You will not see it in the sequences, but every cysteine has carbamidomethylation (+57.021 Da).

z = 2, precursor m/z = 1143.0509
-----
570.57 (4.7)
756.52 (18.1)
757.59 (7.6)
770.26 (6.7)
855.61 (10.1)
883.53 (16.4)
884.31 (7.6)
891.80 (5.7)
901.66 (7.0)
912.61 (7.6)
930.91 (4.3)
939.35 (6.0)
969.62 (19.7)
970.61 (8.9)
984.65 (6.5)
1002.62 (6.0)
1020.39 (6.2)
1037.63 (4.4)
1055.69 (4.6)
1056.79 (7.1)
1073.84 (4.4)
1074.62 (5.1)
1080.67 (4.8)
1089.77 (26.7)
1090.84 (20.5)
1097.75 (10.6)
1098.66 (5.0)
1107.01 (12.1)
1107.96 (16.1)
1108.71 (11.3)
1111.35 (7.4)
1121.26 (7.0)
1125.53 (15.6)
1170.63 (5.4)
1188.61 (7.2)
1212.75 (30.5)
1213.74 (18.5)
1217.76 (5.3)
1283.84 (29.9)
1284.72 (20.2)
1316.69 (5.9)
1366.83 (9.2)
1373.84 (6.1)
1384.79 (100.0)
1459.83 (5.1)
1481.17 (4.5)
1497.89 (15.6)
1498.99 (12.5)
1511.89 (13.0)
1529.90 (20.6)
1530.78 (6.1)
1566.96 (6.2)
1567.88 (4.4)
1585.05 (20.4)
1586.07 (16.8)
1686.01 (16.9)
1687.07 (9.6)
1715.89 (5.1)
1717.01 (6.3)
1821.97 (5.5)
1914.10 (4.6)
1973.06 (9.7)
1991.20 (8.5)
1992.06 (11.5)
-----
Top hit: NAADDITSLTADQGGVGEYIFK
Estimated probability: 0.99
Mods: none
Elemental formula: C99H153N25O37
Calculated monoisotopic mass: 2284.0859 Da
Cleavages seen: 14 of 21
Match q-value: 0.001
Fragment matches: 570.57 is y4, 756.52 is y6, 855.61 is y7, 912.61 is y8, 969.62 is y9, 1097.75 is y10, 1212.75 is y11, 1283.84 is y12, 1384.79 is y13, 1497.89 is y14, 1585.05 is y15, 1686.01 is y16, 1914.10 is y18, 901.66 is b9, 1002.62 is b10, 1073.84 is b11, 1188.61 is b12, 1316.69 is b13, 1373.84 is b14, 1529.90 is b16, 1715.89 is b18, 1992.06 is b20, 1080.67 is y10-NH3, 1366.83 is y13-H2O, 1566.96 is y15-H2O, 883.53 is b9-H2O, 984.65 is b10-H2O, 1055.69 is b11-H2O, 1170.63 is b12-H2O, 1511.89 is b16-H2O, 757.59 is y6 iso1, 970.61 is y9 iso1, 1098.66 is y10 iso1, 1213.74 is y11 iso1, 1284.72 is y12 iso1, 1498.99 is y14 iso1, 1530.78 is b16 iso1, 1586.07 is y15 iso1, 1687.07 is y16 iso1, 1717.01 is b18 iso1

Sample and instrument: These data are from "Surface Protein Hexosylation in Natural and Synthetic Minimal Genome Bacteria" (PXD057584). The study covers Mycoplasmoides genitalium G37 and Mycoplasma mycoides subsp. capri str. GM12. Experimental condition: strain: JCVI-Syn3A; material: membrane-enriched cell fraction; genotype: synthetic minimal genome; medium: SP4 medium with 3 mg/mL maltose; time: stationary phase; extract: trypsin/Lys-C digest, C18 cleanup. Proteolysis: trypsin. The mass spectrometer used for acquisition was LTQ Orbitrap Velos Pro. MS2 resolution: low (0.5 m/z tolerance).